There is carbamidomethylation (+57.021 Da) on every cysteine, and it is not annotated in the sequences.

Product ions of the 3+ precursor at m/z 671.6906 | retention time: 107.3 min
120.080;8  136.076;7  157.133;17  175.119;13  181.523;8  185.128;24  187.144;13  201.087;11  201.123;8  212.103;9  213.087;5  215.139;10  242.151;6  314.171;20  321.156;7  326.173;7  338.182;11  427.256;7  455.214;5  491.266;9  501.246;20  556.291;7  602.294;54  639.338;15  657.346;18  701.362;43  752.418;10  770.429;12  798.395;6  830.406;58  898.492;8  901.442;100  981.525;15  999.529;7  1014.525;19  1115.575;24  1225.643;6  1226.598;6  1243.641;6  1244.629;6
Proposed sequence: LAELETLQTLAEVTYYR
Match probability: 99%
Modifications: none
Monoisotopic mass: 2012.0466 Da
Precursor mass error: +1.7 ppm
Share of listed intensity explained: 88%
Backbone bonds with an ion: 14 of 16
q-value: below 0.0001
Organism: Toxoplasma gondii
Stretches of unproven order: L1-A2, E5-T6
Assignments: 136.08: imm Y | 157.13: a2 | 175.12: y1 | 185.13: b2 | 187.14: TL-CO internal | 201.09: AE internal | 201.12: VT internal | 215.14: TL internal | 242.15: LQ internal | 314.17: b3 | 321.16: y2-NH3 | 338.18: y2 | 427.26: b4 | 501.25: y3 | 602.29: y4 | 639.34: b6-H2O | 657.35: b6 | 701.36: y5 | 752.42: b7-H2O | 770.43: b7 | 830.41: y6 | 898.49: b8 | 901.44: y7 | 981.53: b9-H2O | 999.53: b9 | 1014.53: y8 | 1115.58: y9 | 1226.60: y10-NH3 | 1243.64: y10

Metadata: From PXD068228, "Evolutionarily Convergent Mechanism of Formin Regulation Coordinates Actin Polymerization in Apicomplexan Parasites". The sample was prepared from Toxoplasma gondii ME49. The sample was digested using trypsin. Acquired on Orbitrap Eclipse.